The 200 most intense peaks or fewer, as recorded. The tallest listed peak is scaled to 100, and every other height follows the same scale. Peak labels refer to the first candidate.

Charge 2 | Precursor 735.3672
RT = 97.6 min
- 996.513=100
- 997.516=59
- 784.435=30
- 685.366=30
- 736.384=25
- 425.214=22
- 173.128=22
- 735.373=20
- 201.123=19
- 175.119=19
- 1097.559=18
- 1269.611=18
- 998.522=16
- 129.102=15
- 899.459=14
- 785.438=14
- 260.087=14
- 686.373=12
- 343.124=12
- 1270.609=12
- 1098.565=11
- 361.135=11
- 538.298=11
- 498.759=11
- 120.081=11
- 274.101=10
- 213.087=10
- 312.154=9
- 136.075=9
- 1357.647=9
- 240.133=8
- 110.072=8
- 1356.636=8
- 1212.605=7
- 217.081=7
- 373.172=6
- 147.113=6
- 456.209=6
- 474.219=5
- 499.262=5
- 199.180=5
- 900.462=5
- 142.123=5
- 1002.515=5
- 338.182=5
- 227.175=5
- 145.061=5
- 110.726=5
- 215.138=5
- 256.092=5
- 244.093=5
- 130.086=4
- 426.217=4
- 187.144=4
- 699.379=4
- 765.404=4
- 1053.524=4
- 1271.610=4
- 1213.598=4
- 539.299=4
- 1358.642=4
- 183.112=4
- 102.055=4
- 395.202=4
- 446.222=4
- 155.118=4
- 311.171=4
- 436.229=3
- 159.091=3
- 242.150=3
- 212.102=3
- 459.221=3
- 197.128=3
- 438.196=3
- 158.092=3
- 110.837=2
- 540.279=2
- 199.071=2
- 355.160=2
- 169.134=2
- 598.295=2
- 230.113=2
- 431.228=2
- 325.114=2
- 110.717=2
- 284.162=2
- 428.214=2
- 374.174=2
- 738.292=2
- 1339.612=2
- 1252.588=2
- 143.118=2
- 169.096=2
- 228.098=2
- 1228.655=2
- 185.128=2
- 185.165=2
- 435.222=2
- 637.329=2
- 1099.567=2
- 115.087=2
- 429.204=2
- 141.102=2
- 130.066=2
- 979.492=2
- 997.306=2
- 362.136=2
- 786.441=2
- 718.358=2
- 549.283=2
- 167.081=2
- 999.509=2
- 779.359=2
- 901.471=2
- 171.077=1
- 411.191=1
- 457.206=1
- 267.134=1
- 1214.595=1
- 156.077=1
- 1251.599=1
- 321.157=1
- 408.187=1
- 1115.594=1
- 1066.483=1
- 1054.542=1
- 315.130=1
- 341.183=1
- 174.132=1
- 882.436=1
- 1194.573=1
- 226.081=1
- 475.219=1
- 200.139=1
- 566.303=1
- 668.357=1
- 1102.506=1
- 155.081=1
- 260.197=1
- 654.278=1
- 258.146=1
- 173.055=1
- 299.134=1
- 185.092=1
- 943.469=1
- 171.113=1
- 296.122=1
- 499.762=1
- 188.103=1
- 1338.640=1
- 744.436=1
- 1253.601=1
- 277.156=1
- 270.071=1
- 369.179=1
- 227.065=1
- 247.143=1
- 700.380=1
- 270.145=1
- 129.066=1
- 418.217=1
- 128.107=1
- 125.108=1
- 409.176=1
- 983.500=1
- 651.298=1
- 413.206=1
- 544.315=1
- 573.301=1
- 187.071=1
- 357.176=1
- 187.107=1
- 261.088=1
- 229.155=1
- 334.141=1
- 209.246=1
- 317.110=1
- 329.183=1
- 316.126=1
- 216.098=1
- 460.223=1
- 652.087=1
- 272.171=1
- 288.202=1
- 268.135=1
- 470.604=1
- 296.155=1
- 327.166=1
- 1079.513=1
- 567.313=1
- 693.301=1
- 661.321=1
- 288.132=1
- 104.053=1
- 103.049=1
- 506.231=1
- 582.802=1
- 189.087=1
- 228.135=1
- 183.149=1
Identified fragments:
- y1, 175.119
- y2, 338.182
- y3, 425.214
- y4, 538.298
- y5, 685.366
- y6, 784.435
- y7, 899.459
- y8, 996.513
- y8++, 498.759
- y9, 1097.559
- y9++, 549.283
- y11, 1269.611
- y12, 1356.636
- b2, 201.123
- b3, 258.146
- b4, 373.172
- b5, 474.219
- y1-NH3, 158.092
- y2-NH3, 321.157
- y3-NH3, 408.187
- y7-NH3, 882.436
- y8-NH3, 979.492
- y9-H2O++, 540.279
- y10-H2O, 1194.573
- y11-H2O, 1251.599
- y11-NH3, 1252.588
- y12-H2O, 1338.640
- y12-NH3, 1339.612
- b2-H2O, 183.112
- b3-H2O, 240.133
- b4-H2O, 355.160
- b5-H2O, 456.209
- a2, 173.128
- a5, 446.222
- internal SG, 145.061
- internal GD, 173.055
- internal PD-CO, 185.092
- internal DT-CO, 189.087
- internal DT-H2O, 199.071
- internal PD, 213.087
- internal DT, 217.081
- internal VF, 247.143
- internal GDT-H2O, 256.092
- internal SGD, 260.087
- internal GDT, 274.101
- internal PDV, 312.154
- internal SGDT, 361.135
- internal PDVF, 459.221
- Imm-F, 120.081
- Imm-Y, 136.075
- a2 isotope, 174.132
- internal SGD isotope, 261.088
- internal SGDT isotope, 362.136
- b4 isotope, 374.174
- y3 isotope, 426.217
- internal PDVF isotope, 460.223
- b5 isotope, 475.219
- y8++ isotope, 499.262
- y8++ 2nd isotope, 499.762
- y4 isotope, 539.299
- y5 isotope, 686.373
- y6 isotope, 785.438
- y6 2nd isotope, 786.441
- y7 isotope, 900.462
- y7 2nd isotope, 901.471
- y8 isotope, 997.516
- y8 2nd isotope, 998.522
- y9 isotope, 1098.565
- y9 2nd isotope, 1099.567
- y11-NH3 isotope, 1253.601
- y11 isotope, 1270.609
- y11 2nd isotope, 1271.610
- y12 isotope, 1357.647
- y12 2nd isotope, 1358.642
ID: LSGDTPDVFISYR (very high, 99%)
Modified residues: none
Monoisotopic mass: 1468.7198 Da
Share of listed intensity explained: 68%
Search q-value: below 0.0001
Protein: NAD(+) hydrolase SARM1 (Sarm1, Q6PDS3)
Residues: 557-569
Organism: Mus musculus
Order not shown by the fragments: none

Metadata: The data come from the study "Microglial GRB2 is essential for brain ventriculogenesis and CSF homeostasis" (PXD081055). The specimen is from Mus musculus. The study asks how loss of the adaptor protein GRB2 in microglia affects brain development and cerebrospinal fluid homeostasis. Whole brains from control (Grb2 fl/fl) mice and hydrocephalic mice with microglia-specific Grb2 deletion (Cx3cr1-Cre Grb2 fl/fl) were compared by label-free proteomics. Sample details: material: whole brain; genotype: microglia-specific Grb2 knockout (Cx3cr1-Cre Grb2 fl/fl); health: hydrocephalus. The peptides result from digestion with trypsin. Recorded with HCD fragmentation (instrument: Q Exactive Plus).